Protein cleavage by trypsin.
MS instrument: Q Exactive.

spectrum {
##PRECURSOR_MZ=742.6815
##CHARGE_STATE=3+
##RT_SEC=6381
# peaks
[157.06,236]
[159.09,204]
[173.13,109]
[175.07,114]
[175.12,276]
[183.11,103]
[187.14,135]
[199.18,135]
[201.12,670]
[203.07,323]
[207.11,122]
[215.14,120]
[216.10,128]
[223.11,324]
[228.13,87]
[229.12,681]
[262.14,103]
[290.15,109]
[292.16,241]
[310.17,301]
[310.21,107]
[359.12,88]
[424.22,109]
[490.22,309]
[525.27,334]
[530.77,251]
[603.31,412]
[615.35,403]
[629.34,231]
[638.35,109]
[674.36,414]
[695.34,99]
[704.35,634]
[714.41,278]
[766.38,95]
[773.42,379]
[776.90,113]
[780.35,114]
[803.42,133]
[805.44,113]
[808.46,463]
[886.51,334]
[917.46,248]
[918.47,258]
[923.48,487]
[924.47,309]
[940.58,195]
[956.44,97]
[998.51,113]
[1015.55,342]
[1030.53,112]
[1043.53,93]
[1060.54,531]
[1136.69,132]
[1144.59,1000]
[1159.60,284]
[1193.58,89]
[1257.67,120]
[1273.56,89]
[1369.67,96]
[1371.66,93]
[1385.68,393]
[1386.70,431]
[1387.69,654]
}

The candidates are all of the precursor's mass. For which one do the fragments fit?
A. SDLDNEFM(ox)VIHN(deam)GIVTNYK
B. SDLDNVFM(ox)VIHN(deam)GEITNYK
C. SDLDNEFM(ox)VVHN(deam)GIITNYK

Option: C; peptide: SDLDNEFM(ox)VVHN(deam)GIITNYK.

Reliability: 0.99
What each peak is: a2 (175.07), b2 (203.07), y2-H2O (292.16), y2 (310.17), int(DNE) (359.12), y3 (424.22), y4 (525.27), y9(2+) (530.77), y5 (638.35), y13(2+) (776.90), y7 (808.46), y8 (923.48), y9-NH3 (1043.53), y9 (1060.54), y10 (1159.60), y12-H2O (1387.69)